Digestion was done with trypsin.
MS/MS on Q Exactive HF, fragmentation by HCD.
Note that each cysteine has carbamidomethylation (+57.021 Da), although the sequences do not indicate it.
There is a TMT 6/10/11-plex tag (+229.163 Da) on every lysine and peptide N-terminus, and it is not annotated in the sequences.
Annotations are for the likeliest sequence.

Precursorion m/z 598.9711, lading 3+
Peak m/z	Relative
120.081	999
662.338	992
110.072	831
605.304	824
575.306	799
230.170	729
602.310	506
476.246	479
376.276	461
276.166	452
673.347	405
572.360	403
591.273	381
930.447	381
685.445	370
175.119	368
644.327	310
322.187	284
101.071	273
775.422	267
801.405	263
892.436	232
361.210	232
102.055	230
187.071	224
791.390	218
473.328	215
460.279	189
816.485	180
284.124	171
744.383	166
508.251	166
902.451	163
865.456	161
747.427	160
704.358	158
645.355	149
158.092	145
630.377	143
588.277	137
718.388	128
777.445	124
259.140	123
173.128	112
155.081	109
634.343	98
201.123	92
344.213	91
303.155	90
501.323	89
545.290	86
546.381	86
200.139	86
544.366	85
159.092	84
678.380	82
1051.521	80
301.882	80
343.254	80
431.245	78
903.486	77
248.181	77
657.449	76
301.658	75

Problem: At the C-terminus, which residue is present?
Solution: Arginine (R)

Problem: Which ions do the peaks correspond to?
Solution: 175.12 is y1, 322.19 is y2, 508.25 is y4, 605.30 is y5, 303.16 is y5^2+, 718.39 is y6, 865.46 is y7, 1051.52 is y9, 344.21 is b1, 431.25 is b2, 545.29 is b3, 602.31 is b4, 673.35 is b5, 744.38 is b6, 801.41 is b7, 930.45 is b8, 158.09 is y1-NH3, 588.28 is y5-NH3, 645.36 is a5, 902.45 is a8, 284.12 is internal PGE, 102.06 is imm. E, 120.08 is imm. F, 230.17 is whole tag

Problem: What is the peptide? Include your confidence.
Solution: NSNGAAGEFLPGEFR (prob. 99%)

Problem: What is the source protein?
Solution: Ankyrin repeat domain-containing protein 1 (Ankrd1, Q9CR42), residues 15 to 29.